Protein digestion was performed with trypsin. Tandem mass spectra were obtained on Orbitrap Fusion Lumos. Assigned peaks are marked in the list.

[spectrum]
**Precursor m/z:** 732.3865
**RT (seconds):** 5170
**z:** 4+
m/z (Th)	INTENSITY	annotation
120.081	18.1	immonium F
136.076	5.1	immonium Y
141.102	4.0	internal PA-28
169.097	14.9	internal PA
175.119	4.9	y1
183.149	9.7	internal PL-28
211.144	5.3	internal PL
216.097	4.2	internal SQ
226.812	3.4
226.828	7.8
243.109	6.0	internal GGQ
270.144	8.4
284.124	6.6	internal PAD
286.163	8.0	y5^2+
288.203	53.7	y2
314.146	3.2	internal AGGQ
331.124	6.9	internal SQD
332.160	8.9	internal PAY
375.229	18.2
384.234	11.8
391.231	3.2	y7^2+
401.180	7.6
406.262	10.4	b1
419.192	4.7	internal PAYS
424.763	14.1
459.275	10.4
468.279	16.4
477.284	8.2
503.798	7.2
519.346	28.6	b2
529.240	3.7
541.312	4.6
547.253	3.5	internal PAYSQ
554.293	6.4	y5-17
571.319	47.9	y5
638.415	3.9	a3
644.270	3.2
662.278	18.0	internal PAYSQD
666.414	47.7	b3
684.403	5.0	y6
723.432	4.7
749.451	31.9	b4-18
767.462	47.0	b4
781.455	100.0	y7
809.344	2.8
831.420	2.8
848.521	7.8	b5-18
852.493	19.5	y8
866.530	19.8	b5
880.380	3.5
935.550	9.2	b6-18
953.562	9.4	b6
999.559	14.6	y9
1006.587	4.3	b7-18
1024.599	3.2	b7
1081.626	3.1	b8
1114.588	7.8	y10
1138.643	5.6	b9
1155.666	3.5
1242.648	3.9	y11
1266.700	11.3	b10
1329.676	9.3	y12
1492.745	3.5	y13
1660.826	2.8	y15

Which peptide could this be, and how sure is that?
(+304.21)-TLFTVSAGGQPAYSQDFAPLPADIR (confidence 0.99)

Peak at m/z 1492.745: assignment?
That peak, m/z 1492.745, is y13: the last 13 residues (YSQDFAPLPADIR), charge 1+.

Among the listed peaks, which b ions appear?
b1, b2, b3, b4, b5, b6, b7, b8, b9 and b10.

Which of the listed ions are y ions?
y1, y2, y5, y6, y7, y8, y9, y10, y11, y12, y13 and y15.